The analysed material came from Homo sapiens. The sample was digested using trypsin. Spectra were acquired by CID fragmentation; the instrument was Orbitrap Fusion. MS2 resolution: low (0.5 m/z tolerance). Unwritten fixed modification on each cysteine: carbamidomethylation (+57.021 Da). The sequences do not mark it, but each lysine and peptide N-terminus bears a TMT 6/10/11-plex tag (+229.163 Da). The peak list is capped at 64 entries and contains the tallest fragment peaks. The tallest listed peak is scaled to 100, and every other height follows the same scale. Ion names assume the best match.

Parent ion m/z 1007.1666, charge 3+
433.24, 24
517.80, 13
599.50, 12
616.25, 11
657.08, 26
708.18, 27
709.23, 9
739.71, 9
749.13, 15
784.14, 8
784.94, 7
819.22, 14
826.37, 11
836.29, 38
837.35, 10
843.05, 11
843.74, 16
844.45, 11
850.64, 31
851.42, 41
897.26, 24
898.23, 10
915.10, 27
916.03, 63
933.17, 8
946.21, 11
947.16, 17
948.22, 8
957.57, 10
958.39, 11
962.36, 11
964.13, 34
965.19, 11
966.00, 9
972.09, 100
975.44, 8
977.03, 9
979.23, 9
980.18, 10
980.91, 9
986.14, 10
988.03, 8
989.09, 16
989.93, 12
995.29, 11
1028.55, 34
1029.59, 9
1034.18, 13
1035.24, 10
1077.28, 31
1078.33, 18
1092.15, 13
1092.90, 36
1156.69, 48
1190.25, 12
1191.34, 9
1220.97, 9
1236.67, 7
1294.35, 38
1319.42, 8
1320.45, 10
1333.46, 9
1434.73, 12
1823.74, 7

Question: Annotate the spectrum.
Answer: 433.24 y2 | 517.80 b8²⁺ | 599.50 b9²⁺ | 616.25 b4 | 708.18 y4 | 709.23 y4 iso1 | 784.14 b13-H2O²⁺ | 819.22 y5-NH3 | 826.37 b6 | 836.29 y5 | 837.35 y5 iso1 | 850.64 b14²⁺ | 897.26 b7 | 898.23 b7 iso1 | 915.10 b15²⁺ | 946.21 y6-H2O | 947.16 y6-NH3 | 948.22 y6-NH3 iso1 | 964.13 y6 | 965.19 y6 iso1 | 972.09 b16²⁺ | 1028.55 b17²⁺ | 1034.18 b8 | 1035.24 b8 iso1 | 1077.28 y7 | 1078.33 y7 iso1 | 1092.90 b18²⁺ | 1156.69 b19²⁺ | 1190.25 y8 | 1191.34 y8 iso1 | 1236.67 b20²⁺ | 1294.35 b21²⁺ or b10-H2O | 1319.42 y9 | 1434.73 y10

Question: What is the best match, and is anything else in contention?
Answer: NASNPLAHYDTTADEILQQCDGK
Confidence: 99%

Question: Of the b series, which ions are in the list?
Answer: b4, b6, b7, b8, b9, b14, b15, b16, b17, b18, b19 and b20.

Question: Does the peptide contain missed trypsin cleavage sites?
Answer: The peptide contains none.